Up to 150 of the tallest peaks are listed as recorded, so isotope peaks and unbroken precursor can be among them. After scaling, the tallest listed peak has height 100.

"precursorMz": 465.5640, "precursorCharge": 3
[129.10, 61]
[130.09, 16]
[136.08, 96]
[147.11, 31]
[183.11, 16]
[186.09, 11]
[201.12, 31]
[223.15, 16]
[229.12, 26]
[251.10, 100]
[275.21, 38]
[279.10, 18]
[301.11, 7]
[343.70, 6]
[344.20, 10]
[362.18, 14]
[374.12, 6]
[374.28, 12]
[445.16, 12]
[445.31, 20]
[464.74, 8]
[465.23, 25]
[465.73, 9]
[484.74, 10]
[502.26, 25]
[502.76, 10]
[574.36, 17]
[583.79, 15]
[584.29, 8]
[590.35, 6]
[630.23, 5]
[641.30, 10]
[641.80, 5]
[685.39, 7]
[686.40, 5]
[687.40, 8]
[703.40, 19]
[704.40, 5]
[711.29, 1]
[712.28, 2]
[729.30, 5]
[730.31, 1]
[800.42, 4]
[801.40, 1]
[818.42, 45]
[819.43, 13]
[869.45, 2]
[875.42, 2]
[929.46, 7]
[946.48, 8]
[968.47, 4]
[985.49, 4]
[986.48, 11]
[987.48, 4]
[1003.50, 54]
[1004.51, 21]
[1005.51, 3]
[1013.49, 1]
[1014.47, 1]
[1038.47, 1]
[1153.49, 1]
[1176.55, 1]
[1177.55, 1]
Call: IDYGQDEEAVKK
Confidence: 99%
PTMs: none | Elemental formula: C60H95N15O23 | Calculated monoisotopic mass: 1393.6725 Da | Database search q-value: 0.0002 | Protein: Poly [ADP-ribose] polymerase 1 (PARP1, P09874) | Residues: 643-654 | Taxon: Homo sapiens | Observed mass: 1393.670 Da | Termini: one end was not made by the enzyme | Residues whose order the peaks leave open: none
Fragment matches: 129.10 -> y1-H2O+ | 130.09 -> y1-NH3+ | 136.08 -> imm. Y | 147.11 -> y1+ | 186.09 -> internal GQ | 201.12 -> a2+ | 229.12 -> b2+ | 251.10 -> internal DY-CO | 275.21 -> y2+ | 279.10 -> internal DY | 301.11 -> internal GQD | 374.12 -> internal DEE | 374.28 -> y3+ | 445.16 -> internal DEEA | 445.31 -> y4+ | 502.26 -> y9++ | 502.76 -> y9++ M+1 | 574.36 -> y5+ | 583.79 -> y10++ | 584.29 -> y10++ M+1 | 641.30 -> y11++ | 641.80 -> y11++ M+1 | 685.39 -> y6-H2O+ | 686.40 -> y6-H2O+ M+1 | 703.40 -> y6+ | 704.40 -> y6+ M+1 | 800.42 -> y7-H2O+ | 801.40 -> y7-NH3+ | 818.42 -> y7+ | 819.43 -> y7+ M+1 | 929.46 -> y8-NH3+ | 946.48 -> y8+ | 985.49 -> y9-H2O+ | 986.48 -> y9-NH3+ | 987.48 -> y9-NH3+ M+1 | 1003.50 -> y9+ | 1004.51 -> y9+ M+1 | 1005.51 -> y9+ M+2

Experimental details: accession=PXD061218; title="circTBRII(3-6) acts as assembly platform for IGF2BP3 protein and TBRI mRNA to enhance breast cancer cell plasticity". The sample under study is from Homo sapiens. Sample details: strain: MDA-MB-231; material: cell lysate; extract: RNA pull-down with biotinylated antisense probe, on-bead tryptic digest. Cleaved with trypsin. The spectra come from Orbitrap Exploris 480, and fragmentation was by HCD.